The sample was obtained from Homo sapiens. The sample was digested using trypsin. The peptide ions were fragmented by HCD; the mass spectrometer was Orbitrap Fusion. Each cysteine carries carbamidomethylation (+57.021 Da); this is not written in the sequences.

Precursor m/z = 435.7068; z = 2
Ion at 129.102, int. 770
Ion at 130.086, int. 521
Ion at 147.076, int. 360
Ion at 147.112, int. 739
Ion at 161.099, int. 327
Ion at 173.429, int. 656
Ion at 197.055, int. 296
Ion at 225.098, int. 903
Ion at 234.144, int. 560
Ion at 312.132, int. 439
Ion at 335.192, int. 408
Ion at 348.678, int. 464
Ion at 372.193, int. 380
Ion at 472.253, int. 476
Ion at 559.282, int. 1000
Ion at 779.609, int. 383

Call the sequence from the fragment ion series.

Neutral precursor mass: 869.399 Da, from m/z 435.7068 at charge 2+.

The y series goes from the C-terminus, and its starting value is water plus a proton (19.018):
y1 147.112: +128.094 = K
y2 234.144: +87.032 = S
y3 335.192: +101.048 = T
y4 472.253: +137.061 = H
y5 559.282: +87.029 = S
From the end of the y ladder to the whole peptide (MH+): 311.12 = a gap of unknown composition

Combined: (311.12 Da)SHTSK. These steps give only the mass of each gap.

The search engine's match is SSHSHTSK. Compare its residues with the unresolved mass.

Gap 311.12 -> SSH (311.123)
Whole peptide: calculated 869.399 Da, measured 869.399.

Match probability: 99%
Explained peaks: 147.11 (y1), 234.14 (y2), 335.19 (y3), 472.25 (y4), 559.28 (y5), 348.68 (y6++), 312.13 (b3), 129.10 (y1-H2O), 130.09 (y1-NH3), 147.08 (a2), 225.10 (int. SH)